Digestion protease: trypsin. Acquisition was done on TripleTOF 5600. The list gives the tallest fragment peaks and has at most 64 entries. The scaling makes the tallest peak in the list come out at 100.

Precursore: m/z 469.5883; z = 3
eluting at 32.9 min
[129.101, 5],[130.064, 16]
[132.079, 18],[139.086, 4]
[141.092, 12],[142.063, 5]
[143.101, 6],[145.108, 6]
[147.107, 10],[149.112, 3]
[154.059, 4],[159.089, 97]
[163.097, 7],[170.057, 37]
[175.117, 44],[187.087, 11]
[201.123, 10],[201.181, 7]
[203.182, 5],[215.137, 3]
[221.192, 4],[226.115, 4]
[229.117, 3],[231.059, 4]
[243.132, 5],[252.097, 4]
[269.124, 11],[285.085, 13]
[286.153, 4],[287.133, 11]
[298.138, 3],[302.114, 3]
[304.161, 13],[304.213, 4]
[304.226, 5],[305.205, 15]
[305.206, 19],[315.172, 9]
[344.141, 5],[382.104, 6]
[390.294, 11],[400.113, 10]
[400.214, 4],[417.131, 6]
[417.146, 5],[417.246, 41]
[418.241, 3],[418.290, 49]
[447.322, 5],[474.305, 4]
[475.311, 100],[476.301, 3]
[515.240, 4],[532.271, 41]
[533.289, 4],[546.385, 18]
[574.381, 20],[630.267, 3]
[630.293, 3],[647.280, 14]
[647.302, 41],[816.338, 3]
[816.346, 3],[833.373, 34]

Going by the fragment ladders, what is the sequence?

Neutral precursor mass: 1405.743 Da, from m/z 469.5883 at charge 3+.

With water plus a proton (19.018) as the starting point, the y ladder from the C-terminus reads:
y1 175.117: +156.099 = R
y2 304.161: +129.044 = E
y3 417.246: +113.085 = L/I
y4 532.271: +115.025 = D
y5 647.302: +115.031 = D
y6 833.373: +186.071 = W
MH+ exceeds the last y ion by 573.38, corresponding to possibly L/I + R, after taking off the terminal +304.21

b ions, from the N-terminus, starting at a proton (1.007):
b1 418.290: +417.283 = L/I with the terminal +304.21
b2 475.311: +57.021 = G
b3 574.381: +99.070 = V

(itraq8)-LGVWDDIER matches; calculated mass 1405.751 Da. Note that the steps do not separate L from I.

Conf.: confident
Fragment assignments:
159.089,immonium W
175.117,y(1)
201.123,int. DI-CO
215.137,int. IE-CO
229.117,int. DI
231.059,int. DD
243.132,int. IE
286.153,y(2)-H2O
287.133,y(2)-NH3
302.114,int. WD
304.161,y(2)
344.141,int. DDI
390.294,a(1)
400.214,y(3)-NH3
417.246,y(3)
418.290,b(1)
447.322,a(2)
475.311,b(2)
515.240,y(4)-NH3
532.271,y(4)
546.385,a(3)
574.381,b(3)
630.267,y(5)-NH3
647.302,y(5)
816.346,y(6)-NH3
833.373,y(6)